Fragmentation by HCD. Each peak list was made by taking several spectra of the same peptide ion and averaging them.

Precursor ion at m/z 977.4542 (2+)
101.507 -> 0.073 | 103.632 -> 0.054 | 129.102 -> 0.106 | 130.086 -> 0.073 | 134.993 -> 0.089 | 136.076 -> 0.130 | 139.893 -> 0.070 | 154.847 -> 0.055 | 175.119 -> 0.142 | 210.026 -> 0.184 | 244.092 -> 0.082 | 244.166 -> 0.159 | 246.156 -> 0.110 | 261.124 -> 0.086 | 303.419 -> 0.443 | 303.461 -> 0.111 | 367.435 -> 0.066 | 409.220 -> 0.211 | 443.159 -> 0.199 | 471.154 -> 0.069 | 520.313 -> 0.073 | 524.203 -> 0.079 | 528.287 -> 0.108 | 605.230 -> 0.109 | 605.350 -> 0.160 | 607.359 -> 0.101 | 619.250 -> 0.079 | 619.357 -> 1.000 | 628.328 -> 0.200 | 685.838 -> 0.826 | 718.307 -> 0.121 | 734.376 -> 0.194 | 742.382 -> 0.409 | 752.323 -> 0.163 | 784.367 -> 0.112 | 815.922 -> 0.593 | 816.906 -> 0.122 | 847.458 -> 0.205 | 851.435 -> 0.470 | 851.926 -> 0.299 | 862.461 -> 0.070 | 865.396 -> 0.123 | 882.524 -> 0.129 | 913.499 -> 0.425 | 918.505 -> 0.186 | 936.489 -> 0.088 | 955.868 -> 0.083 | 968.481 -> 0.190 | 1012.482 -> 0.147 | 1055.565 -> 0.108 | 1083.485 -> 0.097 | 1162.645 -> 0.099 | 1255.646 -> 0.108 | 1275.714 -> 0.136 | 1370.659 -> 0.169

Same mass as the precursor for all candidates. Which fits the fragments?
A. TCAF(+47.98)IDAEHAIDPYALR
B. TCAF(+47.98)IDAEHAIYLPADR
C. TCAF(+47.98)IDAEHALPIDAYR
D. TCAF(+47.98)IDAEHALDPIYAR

Candidate D: TCAF(+47.98)IDAEHALDPIYAR. How many b and y ions match? 13 for A, 12 for B, 13 for C and 15 for D.

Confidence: firm, 99%
Interpreted peaks:
- immonium Y, 136.076
- y1, 175.119
- y2, 246.156
- y3, 409.220
- a4, 443.159
- b4, 471.154
- y9++, 528.287
- y5, 619.357
- y11++, 628.328
- y12++, 685.838
- y6, 734.376
- y13++, 742.382
- y7, 847.458
- y8, 918.505
- y9, 1055.565
- y11, 1255.646
- y12, 1370.659